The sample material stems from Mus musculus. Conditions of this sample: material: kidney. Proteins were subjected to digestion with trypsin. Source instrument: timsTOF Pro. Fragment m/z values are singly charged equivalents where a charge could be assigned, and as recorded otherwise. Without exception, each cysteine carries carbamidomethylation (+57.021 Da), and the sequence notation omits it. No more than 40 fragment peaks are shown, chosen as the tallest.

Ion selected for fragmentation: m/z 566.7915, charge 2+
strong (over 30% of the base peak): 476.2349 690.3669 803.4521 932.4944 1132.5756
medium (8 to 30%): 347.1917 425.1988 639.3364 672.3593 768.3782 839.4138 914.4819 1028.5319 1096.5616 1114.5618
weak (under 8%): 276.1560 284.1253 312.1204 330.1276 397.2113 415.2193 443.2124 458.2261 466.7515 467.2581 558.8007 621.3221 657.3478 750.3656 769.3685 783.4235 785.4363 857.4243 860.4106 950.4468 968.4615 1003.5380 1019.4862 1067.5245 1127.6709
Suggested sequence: EAELK[hydroxyisobutyryl]EAEK 0.90
PTMs: hydroxyisobutyrylation on K5
Elemental formula: C48H81N11O20
Precursor error: +2.2 ppm
Intensity explained: 84%
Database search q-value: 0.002
Precursor neutral mass: 1131.568 Da
Order taken from the database: E8-K9
Explained peaks:
| m/z | ion |
|---|---|
| 690.37 | y_5 |
| 1132.58 | p |
| 803.45 | y_6 |
| 476.23 | y_4 |
| 932.49 | y_7 |
| 639.34 | b_5-18 |
| 672.36 | y_5-18 |
| 347.19 | y_3 |
| 768.38 | b_6-18 |
| 425.20 | b_4-18 |
| 914.48 | y_7-18 |
| 839.41 | b_7-18 |
| 312.12 | b_3-18 |
| 458.23 | y_4-18 |
| 657.35 | b_5 |
| 330.13 | b_3 |
| 1003.54 | y_8 |
| 785.44 | y_6-18 |
| 466.75 | y_7^2 |
| 443.21 | b_4 |
| 857.42 | b_7 |
| 968.46 | b_8-18 |
| 769.37 | b_6-17 |
| 415.22 | a_4 |
| 276.16 | y_2 |